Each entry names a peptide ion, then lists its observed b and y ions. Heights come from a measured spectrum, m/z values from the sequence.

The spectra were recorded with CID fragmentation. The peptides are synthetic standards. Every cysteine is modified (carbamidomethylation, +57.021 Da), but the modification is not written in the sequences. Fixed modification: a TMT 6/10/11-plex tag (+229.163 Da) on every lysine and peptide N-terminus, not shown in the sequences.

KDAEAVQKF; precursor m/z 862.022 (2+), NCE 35
375.739   2 <y4++>
451.771   3 <b4++>
487.290   6 <b5++>
511.298   2 <y7++>
523.344   16 <y2>
536.824   2 <b6++>
587.428   21 <b1>
600.853   10 <b7++>
651.403   29 <y3>
702.455   99 <b2>
750.471   11 <y4>
773.492   13 <b3>
779.482   100 <b8++>
821.508   33 <y5>
902.535   29 <b4>
950.551   10 <y6>
973.572   19 <b5>
1021.588   61 <y7>
1072.640   19 <b6>
1136.615   20 <y8>
1200.699   16 <b7>

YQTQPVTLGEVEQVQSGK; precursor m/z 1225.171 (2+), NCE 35
376.276   9 <y1>
393.234   7 <b1>
433.297   6 <y2>
520.329   13 <y3>
521.292   27 <b2>
622.340   17 <b3>
648.388   16 <y4>
747.456   12 <y5>
750.398   86 <b4>
752.414   2 <y12++>
801.949   1 <y13++>
847.451   6 <b5>
850.475   2 <y14++>
875.515   16 <y6>
914.504   2 <y15++>
946.520   35 <b6>
965.028   3 <y16++>
1004.557   20 <y7>
1029.057   8 <y17++>
1047.567   22 <b7>
1103.626   23 <y8>
1160.651   57 <b8>
1232.668   2 <y9>
1289.690   60 <y10>
1346.715   19 <b10>
1402.774   26 <y11>
1445.784   15 <b11>
1503.822   37 <y12>
1574.826   12 <b12>
1602.890   5 <y13>
1699.943   100 <y14>
1702.885   14 <b13>
1801.953   16 <b14>
1828.001   8 <y15>
1929.049   9 <y16>
1930.012   16 <b15>

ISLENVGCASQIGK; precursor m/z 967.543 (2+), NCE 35
343.254   17 <b1>
376.276   11 <y1>
430.286   17 <b2>
433.297   44 <y2>
525.284   5 <y8++>
543.370   18 <b3>
546.381   24 <y3>
672.413   45 <b4>
674.440   11 <y4>
696.361   1 <y11++>
761.472   27 <y5>
786.456   52 <b5>
796.419   2 <y13++>
832.509   20 <y6>
885.524   62 <b6>
942.546   17 <b7>
992.540   16 <y7>
1049.561   100 <y8>
1102.576   15 <b8>
1148.630   23 <y9>
1173.614   18 <b9>
1260.646   12 <b10>
1262.672   45 <y10>
1388.704   23 <b11>
1391.715   25 <y11>
1501.788   33 <b12>
1504.799   11 <y12>
1558.810   12 <b13>
1591.831   41 <y13>

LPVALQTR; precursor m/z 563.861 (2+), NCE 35
175.119   2 <y1>
259.158   1 <y4++>
343.254   37 <b1>
344.211   6 <y6++>
392.737   2 <y7++>
440.307   5 <b2>
517.309   1 <y4>
539.375   4 <b3>
588.346   3 <y5>
610.413   11 <b4>
687.415   2 <y6>
723.497   8 <b5>
784.468   100 <y7>
851.555   6 <b6>
952.603   3 <b7>

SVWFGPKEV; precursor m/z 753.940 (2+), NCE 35
317.202   28 <b1>
379.734   1 <y5++>
416.271   46 <b2>
602.350   72 <b3>
604.387   6 <y3>
630.879   36 <b7++>
695.400   100 <b8++>
701.440   38 <y4>
758.461   46 <y5>
806.440   27 <b5>
905.529   66 <y6>
1091.609   63 <y7>
1190.677   91 <y8>
1260.750   1 <b7>

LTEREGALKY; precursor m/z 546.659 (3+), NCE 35
182.081   6 <y1>
343.254   23 <b1>
365.226   51 <b4++>
429.748   29 <b5++>
444.302   26 <b2>
455.266   3 <y6++>
458.258   14 <b6++>
493.777   26 <b7++>
533.316   100 <y7++>
539.339   66 <y2>
550.319   6 <b8++>
573.345   60 <b3>
597.838   6 <y8++>
648.361   66 <y9++>
652.423   63 <y3>
723.460   20 <y4>
729.446   6 <b4>
780.482   46 <y5>
909.524   26 <y6>
1099.631   3 <b8>

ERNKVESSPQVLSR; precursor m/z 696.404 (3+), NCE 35
262.151   2 <y2>
301.685   4 <y5++>
350.211   4 <y6++>
359.213   10 <b1>
375.235   4 <y3>
437.243   2 <y8++>
474.303   8 <y4>
493.811   14 <b4++>
501.764   2 <y9++>
515.314   12 <b2>
543.345   12 <b5++>
551.299   4 <y10++>
602.362   10 <y5>
607.867   100 <b6++>
629.357   14 <b3>
651.383   18 <b7++>
699.415   4 <y6>
729.927   12 <y11++>
743.425   4 <b9++>
786.447   33 <y7>
807.454   29 <b10++>
856.988   65 <b11++>
865.000   20 <y13++>
873.479   49 <y8>
913.530   49 <b12++>
957.046   53 <b13++>
986.615   2 <b4>
1002.521   12 <y9>
1101.590   6 <y10>
1388.790   4 <b8>

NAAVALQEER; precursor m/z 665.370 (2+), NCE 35
304.162   86 <y2>
344.213   50 <b1>
415.250   49 <b2>
433.204   7 <y3>
458.248   8 <y8++>
486.287   77 <b3>
561.263   13 <y4>
585.356   96 <b4>
674.347   18 <y5>
745.384   56 <y6>
769.477   66 <b6>
844.452   48 <y7>
897.536   45 <b7>
915.489   59 <y8>
986.527   54 <y9>
1026.578   100 <b8>
1155.621   47 <b9>